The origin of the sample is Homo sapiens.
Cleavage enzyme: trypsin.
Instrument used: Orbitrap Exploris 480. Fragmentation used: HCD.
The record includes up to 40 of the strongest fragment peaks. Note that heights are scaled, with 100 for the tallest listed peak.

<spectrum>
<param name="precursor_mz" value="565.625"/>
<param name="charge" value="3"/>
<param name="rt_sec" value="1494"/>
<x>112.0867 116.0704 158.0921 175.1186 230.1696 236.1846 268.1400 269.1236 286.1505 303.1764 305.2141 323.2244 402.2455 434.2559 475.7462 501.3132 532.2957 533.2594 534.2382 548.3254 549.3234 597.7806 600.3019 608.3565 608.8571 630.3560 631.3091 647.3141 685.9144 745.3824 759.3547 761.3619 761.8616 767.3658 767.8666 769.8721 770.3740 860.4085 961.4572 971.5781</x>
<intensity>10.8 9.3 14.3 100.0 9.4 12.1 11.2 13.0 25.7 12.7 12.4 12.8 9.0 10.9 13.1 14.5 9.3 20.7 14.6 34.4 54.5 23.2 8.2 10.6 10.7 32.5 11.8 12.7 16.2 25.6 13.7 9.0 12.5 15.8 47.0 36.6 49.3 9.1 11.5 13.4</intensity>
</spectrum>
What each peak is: y1+ at 175.12 | y5+ at 630.36 | y2-NH3+ at 286.15 | y6+ at 745.38 | b8++ at 597.78 | b7++ at 533.26 | y4+ at 501.31 | y1-NH3+ at 158.09 | b6++ at 475.75 | y2+ at 303.18 | b9++ at 647.31 | tag ion at 305.21 | y11++ at 631.31 | y8+ at 961.46 | b1+ at 434.26 | immonium R-NH3 at 112.09 | y7+ at 860.41 | y3+ at 402.25
ID: [TMTpro]-EGSRTDDEVVQR
Reliability: almost certain
Formula: C62[13C]7H116N20[15N]2O27; Explained intensity: 47%; Backbone bonds with an ion: 9 of 11; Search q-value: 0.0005; Source protein: Endoplasmin (HSP90B1, P14625); Residues: 40-51; Organism: Homo sapiens